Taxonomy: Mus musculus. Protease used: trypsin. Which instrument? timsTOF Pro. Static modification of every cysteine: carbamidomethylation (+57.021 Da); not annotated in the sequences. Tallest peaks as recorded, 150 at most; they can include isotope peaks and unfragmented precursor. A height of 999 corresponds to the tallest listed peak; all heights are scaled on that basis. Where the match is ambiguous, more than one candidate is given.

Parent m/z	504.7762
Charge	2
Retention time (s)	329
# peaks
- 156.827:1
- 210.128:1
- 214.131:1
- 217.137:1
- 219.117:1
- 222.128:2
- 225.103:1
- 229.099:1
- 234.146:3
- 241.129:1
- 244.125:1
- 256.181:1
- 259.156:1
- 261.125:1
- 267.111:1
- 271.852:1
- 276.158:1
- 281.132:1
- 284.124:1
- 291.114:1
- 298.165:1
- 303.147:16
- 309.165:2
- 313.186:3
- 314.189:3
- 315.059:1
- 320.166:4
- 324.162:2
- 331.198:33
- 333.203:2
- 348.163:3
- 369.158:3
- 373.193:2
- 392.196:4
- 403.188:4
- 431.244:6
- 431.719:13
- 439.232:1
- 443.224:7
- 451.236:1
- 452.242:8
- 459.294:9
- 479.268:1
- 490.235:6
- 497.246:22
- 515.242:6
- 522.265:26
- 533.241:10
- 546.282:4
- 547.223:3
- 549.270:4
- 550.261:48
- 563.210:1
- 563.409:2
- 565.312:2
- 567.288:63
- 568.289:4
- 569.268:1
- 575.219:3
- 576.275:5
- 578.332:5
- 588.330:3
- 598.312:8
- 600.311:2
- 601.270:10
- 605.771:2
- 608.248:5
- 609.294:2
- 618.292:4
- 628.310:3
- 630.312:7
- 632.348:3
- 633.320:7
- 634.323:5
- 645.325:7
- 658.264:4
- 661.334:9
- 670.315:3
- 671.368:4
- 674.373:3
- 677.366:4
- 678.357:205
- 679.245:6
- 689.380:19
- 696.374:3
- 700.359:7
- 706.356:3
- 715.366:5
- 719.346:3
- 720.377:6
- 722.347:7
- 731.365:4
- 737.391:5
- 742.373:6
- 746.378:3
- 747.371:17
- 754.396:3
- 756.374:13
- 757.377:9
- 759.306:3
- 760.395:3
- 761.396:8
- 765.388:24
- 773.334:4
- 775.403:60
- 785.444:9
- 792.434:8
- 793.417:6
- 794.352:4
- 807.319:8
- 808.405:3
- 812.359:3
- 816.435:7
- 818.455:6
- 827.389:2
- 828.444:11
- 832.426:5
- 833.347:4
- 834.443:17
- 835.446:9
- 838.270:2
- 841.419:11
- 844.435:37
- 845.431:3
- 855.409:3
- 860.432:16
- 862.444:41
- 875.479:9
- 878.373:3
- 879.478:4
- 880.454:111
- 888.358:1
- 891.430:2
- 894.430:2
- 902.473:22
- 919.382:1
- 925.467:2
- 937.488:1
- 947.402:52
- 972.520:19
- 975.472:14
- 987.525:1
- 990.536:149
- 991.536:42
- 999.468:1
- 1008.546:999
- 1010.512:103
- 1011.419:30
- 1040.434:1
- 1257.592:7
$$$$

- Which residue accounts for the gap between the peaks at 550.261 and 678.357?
  The residue matching the gap of 128.096 is lysine (K), residue mass 128.095.

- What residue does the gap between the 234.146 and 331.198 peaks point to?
  The residue mass of proline (P) is 97.053, which matches the gap of 97.052.

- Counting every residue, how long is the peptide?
  Its length is 8 residues.

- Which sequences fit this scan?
  * YRTEKPSK | almost certain

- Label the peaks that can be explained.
  precursor 1008.546; b5 678.357; b6 775.403; b4 550.261; b7 862.444; b7-H2O 844.435; y3 331.198; a4 522.265; y6 689.380; a7 834.443; b2-NH3 303.147; b7^2 431.719; y7-NH3 828.444; b4-NH3 533.241; b5-NH3 661.334; y4 459.294; a7 isotope 835.446; y6-H2O 671.368; b2 320.166; y3-H2O 313.186; y2 234.146; b7-H2O isotope 845.431; y5 588.330